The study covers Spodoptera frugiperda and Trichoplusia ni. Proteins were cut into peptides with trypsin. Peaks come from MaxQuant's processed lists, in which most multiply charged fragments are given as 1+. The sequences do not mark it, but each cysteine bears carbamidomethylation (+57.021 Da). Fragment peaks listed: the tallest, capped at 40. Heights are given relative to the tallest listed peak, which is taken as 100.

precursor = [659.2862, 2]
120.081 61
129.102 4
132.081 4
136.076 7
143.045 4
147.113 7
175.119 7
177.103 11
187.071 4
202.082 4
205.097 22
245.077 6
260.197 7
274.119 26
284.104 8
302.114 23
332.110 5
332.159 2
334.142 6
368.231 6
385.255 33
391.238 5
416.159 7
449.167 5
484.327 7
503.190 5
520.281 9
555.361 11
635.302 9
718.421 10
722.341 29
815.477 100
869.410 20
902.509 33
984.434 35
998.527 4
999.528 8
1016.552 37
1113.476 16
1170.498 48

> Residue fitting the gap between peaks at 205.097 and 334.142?
Difference 129.045, in line with glutamate (E) (residue mass 129.043).

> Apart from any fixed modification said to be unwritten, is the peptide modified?
None.

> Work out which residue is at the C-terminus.
It is lysine (K).

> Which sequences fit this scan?
  FGEDFSDEMLK, secure, 99%

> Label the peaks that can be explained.
120.081 imm F, 129.102 y1-H2O, 147.113 y1, 177.103 a2, 187.071 internal-GE, 205.097 b2, 245.077 internal-ED, 260.197 y2, 332.110 internal-SDE, 334.142 b3, 391.238 y3, 449.167 b4, 520.281 y4, 635.302 y5, 722.341 y6, 869.410 y7, 984.434 y8, 1113.476 y9, 1170.498 y10

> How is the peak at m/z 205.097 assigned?
Peak m/z 205.097 -> b2: the first 2 residues (FG), charge 1+.

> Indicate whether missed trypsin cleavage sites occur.
No site was missed.

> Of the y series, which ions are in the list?
y1, y2, y3, y4, y5, y6, y7, y8, y9 and y10.